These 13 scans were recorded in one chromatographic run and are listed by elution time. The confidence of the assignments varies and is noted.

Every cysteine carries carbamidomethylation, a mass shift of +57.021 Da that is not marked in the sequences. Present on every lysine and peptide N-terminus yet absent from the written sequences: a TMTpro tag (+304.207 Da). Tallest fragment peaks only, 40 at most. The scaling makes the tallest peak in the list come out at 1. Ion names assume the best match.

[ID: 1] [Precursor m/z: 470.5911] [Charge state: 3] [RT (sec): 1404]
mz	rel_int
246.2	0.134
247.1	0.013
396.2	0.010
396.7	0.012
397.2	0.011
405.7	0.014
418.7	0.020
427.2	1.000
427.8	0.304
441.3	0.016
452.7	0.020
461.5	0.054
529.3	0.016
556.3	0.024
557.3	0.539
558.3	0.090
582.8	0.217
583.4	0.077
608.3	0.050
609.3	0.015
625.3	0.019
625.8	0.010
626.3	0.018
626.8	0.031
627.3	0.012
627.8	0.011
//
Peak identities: none made
Possible identities: none found
Observed mass: 1408.751 Da

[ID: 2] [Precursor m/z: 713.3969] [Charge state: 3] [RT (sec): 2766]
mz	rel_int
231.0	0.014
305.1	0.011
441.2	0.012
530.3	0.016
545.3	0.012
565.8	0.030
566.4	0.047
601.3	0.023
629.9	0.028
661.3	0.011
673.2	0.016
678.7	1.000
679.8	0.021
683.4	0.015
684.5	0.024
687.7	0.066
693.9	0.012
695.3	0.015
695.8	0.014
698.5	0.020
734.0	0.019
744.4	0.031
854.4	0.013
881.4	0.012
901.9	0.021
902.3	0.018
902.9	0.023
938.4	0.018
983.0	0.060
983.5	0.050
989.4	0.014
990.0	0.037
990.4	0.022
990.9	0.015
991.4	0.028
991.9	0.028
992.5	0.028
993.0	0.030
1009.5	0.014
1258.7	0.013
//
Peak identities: none made
Possible identities: no confident match
Observed mass: 2137.169 Da

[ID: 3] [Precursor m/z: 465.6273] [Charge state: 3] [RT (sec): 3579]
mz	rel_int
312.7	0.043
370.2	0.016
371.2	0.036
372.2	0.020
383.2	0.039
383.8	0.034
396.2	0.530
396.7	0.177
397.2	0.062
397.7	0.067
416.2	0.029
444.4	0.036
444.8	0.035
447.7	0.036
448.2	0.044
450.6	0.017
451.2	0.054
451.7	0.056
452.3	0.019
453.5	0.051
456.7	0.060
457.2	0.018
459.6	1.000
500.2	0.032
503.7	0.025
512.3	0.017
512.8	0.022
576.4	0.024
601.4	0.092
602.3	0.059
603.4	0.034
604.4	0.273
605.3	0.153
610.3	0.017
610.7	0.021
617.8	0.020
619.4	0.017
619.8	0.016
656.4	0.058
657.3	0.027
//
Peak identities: none made
Possible identities: not identified
Observed mass: 1393.860 Da

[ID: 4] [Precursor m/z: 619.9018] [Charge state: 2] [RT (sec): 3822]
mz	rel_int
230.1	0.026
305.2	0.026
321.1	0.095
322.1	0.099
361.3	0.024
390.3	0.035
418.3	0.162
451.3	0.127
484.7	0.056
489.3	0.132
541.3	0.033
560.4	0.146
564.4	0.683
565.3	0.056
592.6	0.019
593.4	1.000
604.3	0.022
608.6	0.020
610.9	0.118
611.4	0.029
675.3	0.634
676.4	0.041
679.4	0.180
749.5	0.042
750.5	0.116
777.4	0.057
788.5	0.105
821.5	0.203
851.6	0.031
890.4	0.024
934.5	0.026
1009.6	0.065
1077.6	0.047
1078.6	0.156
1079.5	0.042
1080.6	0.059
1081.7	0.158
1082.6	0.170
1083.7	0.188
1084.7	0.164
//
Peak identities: none made
Possible identities: no peptide assigned
Observed mass: 1237.789 Da

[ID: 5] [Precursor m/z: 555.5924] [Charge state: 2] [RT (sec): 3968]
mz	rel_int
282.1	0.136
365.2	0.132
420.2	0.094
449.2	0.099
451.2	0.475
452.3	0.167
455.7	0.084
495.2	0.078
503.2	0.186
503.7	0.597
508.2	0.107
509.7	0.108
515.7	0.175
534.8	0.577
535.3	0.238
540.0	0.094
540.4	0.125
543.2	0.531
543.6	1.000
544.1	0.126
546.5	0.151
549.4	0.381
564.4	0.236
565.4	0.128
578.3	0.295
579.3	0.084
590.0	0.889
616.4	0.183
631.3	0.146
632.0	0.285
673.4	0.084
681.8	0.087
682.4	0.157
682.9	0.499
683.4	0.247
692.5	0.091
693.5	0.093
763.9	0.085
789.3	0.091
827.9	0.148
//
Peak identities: none made
Possible identities: unassigned
Observed mass: 1109.170 Da

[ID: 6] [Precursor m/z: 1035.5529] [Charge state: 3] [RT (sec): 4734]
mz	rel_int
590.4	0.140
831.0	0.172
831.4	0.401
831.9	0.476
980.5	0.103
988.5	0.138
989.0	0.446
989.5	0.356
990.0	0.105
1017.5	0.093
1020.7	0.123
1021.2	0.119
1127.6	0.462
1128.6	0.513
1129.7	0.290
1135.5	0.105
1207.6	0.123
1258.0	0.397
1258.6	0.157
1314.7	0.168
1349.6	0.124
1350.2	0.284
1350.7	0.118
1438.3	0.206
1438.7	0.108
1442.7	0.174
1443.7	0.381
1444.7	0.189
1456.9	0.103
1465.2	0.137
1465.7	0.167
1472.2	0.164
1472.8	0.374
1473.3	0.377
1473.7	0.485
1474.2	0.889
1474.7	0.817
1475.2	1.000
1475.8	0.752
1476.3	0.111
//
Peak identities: none made
Possible identities: unknown
Observed mass: 3103.637 Da

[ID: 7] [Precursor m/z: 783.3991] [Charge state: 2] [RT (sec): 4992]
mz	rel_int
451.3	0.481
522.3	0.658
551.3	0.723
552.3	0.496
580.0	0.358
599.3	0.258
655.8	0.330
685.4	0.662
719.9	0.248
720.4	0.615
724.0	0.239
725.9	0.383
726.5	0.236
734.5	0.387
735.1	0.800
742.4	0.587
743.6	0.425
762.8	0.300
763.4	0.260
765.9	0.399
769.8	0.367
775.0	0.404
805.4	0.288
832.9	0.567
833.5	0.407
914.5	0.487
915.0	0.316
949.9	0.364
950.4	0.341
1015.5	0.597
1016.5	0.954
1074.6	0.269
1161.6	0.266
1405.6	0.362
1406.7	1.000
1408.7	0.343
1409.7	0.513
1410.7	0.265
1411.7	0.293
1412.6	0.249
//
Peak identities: none made
Possible identities: no confident match
Observed mass: 1564.784 Da

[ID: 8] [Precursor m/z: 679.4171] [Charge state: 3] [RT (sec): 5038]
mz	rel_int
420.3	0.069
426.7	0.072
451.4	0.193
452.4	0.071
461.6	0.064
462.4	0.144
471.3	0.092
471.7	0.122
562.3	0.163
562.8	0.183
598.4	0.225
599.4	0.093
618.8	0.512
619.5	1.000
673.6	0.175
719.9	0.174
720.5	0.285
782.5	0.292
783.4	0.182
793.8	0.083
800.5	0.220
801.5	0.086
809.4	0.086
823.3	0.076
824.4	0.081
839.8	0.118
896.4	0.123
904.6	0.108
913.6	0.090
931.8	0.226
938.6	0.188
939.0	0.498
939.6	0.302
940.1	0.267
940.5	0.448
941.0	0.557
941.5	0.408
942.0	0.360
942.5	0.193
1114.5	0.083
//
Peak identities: none made
Possible identities: no peptide assigned
Observed mass: 2035.229 Da

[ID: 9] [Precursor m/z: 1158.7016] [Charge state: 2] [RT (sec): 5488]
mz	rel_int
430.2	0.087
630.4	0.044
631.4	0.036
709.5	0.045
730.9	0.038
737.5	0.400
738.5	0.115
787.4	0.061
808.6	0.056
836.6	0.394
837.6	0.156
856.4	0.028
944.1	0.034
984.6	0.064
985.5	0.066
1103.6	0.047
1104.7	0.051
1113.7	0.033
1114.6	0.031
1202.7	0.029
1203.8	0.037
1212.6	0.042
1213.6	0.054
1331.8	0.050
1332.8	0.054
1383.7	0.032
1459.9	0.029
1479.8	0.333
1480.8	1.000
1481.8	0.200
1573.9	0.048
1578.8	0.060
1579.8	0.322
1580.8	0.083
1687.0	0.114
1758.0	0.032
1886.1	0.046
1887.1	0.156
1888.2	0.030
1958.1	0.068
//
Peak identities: none made
Possible identities: unassigned
Observed mass: 2315.389 Da

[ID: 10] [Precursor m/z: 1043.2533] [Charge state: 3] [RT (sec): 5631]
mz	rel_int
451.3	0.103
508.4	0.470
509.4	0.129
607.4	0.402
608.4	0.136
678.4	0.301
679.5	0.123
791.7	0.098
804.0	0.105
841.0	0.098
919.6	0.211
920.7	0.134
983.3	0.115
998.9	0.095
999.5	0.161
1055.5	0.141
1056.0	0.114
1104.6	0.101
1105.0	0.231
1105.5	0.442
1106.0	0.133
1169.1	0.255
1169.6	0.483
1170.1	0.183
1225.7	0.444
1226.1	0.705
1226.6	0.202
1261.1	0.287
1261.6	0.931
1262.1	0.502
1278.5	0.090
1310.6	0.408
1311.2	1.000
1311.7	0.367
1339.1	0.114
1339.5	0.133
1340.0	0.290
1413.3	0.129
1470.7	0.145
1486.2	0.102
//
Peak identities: none made
Possible identities: no confident match
Observed mass: 3126.738 Da

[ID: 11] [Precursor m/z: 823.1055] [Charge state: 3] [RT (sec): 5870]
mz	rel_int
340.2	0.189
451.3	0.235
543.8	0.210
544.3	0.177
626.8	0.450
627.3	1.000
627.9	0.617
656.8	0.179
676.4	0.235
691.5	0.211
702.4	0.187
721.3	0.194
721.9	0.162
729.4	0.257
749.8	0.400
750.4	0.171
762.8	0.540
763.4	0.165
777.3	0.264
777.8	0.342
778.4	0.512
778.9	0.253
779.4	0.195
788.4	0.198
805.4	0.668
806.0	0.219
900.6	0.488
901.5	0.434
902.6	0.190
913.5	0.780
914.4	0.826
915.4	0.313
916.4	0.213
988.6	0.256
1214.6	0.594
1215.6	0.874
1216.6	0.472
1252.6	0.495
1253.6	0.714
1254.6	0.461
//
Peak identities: none made
Possible identities: unassigned
Observed mass: 2466.295 Da

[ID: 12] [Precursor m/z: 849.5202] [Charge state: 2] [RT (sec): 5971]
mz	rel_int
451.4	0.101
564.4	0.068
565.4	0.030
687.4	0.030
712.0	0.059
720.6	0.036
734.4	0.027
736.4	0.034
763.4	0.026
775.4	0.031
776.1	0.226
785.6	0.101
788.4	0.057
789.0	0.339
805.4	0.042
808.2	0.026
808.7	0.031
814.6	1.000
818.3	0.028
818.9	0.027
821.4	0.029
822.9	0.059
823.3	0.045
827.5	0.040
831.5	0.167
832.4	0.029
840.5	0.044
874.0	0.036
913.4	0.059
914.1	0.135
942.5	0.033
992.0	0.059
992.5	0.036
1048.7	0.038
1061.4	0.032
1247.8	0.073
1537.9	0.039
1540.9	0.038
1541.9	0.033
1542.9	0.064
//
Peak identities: none made
Possible identities: unassigned
Observed mass: 1697.026 Da

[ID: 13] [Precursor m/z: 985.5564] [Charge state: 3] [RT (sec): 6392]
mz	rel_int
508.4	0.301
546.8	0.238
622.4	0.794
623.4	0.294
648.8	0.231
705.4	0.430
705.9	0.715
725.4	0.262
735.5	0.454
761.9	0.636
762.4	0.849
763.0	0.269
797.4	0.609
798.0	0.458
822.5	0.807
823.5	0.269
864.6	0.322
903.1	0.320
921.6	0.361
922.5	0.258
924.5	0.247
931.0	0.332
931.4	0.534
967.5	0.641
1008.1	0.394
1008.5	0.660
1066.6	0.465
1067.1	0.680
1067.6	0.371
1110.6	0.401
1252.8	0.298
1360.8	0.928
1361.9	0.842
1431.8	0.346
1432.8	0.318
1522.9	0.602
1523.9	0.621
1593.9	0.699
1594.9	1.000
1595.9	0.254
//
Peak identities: none made
Possible identities: no confident match
Observed mass: 2953.647 Da

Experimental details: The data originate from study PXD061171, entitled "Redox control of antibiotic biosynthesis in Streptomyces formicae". The sample was taken from Streptomyces formicae. Experimental condition: material: whole-cell biomass; medium: SFM agar; time: 5 days growth. Protease used: trypsin. Which instrument and fragmentation? Orbitrap Eclipse and CID. Fragment tolerance: 0.5 m/z.